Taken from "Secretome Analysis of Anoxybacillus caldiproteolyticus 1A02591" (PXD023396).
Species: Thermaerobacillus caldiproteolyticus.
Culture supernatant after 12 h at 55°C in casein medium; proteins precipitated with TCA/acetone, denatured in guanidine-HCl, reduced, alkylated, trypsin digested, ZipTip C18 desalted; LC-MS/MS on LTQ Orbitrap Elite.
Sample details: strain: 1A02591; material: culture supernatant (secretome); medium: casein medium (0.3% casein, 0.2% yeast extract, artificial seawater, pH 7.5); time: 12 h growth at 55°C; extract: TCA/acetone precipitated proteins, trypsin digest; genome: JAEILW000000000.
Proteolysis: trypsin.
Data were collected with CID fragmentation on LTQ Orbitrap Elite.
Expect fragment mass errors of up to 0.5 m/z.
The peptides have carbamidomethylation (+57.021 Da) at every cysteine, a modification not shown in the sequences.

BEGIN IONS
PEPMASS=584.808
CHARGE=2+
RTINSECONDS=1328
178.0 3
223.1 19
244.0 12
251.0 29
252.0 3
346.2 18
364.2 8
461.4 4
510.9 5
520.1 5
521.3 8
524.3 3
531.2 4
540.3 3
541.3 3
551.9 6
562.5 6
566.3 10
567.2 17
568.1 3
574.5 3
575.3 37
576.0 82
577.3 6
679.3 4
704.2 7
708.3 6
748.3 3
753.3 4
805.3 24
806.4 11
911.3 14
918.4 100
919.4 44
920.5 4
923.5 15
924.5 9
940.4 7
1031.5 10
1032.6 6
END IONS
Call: HIITDQTQGR
Confidence: 0.99
Other contenders: none found
Mods: none
Chemical formula: C48H81N17O17
Bond coverage: 5 of 9
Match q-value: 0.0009
Taxon: Thermaerobacillus caldiproteolyticus
Fragment ions: a2 223.1; b2 251.0; b3-H2O 346.2; b3 364.2; y4 461.4; p-H2O++ 576.0; y6 704.2; b6 708.3; y7 805.3; y7 13C 806.4; y8 918.4; y8 13C 919.4; y9 1031.5; y9 13C 1032.6